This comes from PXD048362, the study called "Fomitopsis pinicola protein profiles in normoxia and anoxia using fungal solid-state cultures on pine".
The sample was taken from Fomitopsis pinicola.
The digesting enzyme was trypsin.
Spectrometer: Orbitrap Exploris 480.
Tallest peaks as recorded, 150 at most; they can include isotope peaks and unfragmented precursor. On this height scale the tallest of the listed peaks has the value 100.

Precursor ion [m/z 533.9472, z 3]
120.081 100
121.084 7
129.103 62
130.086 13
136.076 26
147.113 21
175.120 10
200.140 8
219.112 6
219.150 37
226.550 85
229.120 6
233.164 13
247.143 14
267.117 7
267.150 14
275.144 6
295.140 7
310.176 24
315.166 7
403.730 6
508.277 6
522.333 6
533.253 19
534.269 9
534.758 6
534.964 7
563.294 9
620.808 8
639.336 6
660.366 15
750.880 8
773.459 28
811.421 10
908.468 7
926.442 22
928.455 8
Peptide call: VFLDAKDATSLEYK
Probability correct: 99%
Chemical formula: C73H114N16O24
Error: +0.4 ppm
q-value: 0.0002
Measured neutral mass: 1598.820 Da
Identified fragments: 120.081: imm. F, 121.084: imm. F+i, 129.103: y1-18, 130.086: y1-17, 136.076: imm. Y, 147.113: y1, 200.140: internal AK, 219.150: a2, 229.120: internal LD, 247.143: b2, 310.176: y2, 315.166: internal DAK, 563.294: y10^2, 620.808: y11^2, 639.336: y5, 750.880: y13^2, 811.421: y7, 926.442: y8